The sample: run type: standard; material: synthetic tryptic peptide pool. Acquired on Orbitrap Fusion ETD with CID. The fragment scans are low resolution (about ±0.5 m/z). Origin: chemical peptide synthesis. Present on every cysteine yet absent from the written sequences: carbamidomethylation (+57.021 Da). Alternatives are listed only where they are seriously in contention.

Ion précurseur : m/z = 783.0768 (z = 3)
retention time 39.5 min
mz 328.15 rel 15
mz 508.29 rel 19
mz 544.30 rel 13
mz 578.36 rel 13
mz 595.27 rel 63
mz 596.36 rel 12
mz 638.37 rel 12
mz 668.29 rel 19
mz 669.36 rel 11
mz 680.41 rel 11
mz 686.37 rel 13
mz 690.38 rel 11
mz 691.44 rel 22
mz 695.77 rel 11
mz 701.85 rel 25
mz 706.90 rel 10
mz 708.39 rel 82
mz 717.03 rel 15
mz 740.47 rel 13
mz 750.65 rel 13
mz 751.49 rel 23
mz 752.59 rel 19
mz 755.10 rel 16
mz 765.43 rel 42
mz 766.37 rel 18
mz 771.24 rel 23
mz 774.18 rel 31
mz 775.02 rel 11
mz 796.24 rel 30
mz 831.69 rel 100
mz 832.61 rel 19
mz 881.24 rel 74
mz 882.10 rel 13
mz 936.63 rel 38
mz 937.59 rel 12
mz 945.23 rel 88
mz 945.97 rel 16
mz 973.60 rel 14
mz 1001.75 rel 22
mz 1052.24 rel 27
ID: DETLQVASAHCITAVLVHSPAK, probability 0.99
Molecular formula: C101H167N29O33S; Calculated mass: 2346.2002 Da; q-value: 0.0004; Neutral mass: 2346.209 Da; Order not fixed by the main ion series: D1-E2, S8-A9, H10-V15, V17-H18, S19-K22
Fragment matches:
  831.69 y16++
  945.23 y18++
  881.24 y17++
  796.24 y15++
  1052.24 y20++
  701.85 y20+++
  751.49 y7
  1001.75 y19++
  668.29 b6-H2O or y19+++
  717.03 y13++
  328.15 b3-H2O
  973.60 b18++
  740.47 b14-H2O++ or b7-NH3
  686.37 b6
  638.37 y6